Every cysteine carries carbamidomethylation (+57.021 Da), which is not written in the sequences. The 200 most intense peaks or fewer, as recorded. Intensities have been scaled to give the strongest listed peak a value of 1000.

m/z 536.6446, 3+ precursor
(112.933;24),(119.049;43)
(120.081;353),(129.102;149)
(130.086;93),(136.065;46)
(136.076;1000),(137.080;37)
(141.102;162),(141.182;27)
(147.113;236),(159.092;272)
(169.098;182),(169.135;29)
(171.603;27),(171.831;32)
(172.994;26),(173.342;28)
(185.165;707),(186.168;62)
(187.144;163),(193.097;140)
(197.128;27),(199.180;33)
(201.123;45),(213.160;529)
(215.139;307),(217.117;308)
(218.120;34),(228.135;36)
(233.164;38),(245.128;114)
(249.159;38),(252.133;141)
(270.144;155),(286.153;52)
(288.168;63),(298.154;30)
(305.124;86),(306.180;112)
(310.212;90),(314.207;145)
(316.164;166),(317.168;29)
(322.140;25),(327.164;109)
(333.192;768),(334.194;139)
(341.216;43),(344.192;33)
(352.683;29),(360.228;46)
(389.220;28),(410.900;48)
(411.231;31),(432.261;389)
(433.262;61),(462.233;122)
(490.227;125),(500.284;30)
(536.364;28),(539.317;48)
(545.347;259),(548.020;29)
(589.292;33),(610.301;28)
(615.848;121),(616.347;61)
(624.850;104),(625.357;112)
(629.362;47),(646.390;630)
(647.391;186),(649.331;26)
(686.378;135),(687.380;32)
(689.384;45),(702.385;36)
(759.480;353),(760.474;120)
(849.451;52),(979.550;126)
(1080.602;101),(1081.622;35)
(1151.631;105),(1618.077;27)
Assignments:
- 147.113: y1 +K
- 333.192: y2 +W
- 432.261: y3 +V
- 545.347: y4 +L
- 646.390: y5 +T
- 759.480: y6 +L
- 979.550: y8 +GY
- 1080.602: y9 +T
- 1151.631: y10 +A
- 624.850: y11++ +P
- 213.160: b2 +VL
- 360.228: b3 +F
- 629.362: b6 +PAT
- 686.378: b7 +G
- 849.451: b8 +Y
- 129.102: y1-H2O
- 130.086: y1-NH3
- 316.164: y2-NH3
- 615.848: y11-H2O++
- 689.384: y12-H2O++
- 185.165: a2
- 141.102: PA-CO internal
- 169.098: PA internal
- 187.144: LT-CO internal
- 197.128: LT-H2O internal
- 215.139: LT internal
- 245.128: FP internal
- 252.133: PAT-H2O internal
- 270.144: PAT internal
- 286.153: VW internal
- 314.207: TLV internal
- 322.140: TGY internal
- 327.164: PATG internal
- 490.227: PATGY internal
- 500.284: TLVW internal
- 120.081: imm. F
- 136.076: imm. Y
- 159.092: imm. W
- 137.080: imm. Y M+1
- 186.168: a2 M+1
- 317.168: y2-NH3 M+1
- 334.194: y2 M+1
- 433.262: y3 M+1
- 616.347: y11-H2O++ M+1
- 625.357: y11++ M+1
- 647.391: y5 M+1
- 687.380: b7 M+1
Ranked matches:
#1 VLFPATGYLTLVWK (prob. 99%)
Mods: none
Elemental formula: C81H122N16O18
Explained intensity: 82%
Protein: Fatty acid synthase (PSYICH_LOCUS15116, A0A9P0DBQ1)
Location: 894-907
Protein's organism: Psylliodes chrysocephalus
Observed mass: 1606.912 Da
Residues whose order the peaks leave open: V1-L2

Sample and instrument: The specimen is from Psylliodes chrysocephalus. Sample details: material: whole body, adult females (pool of 4). The digestion used trypsin. Fragment spectra were generated by HCD and measured on Q Exactive.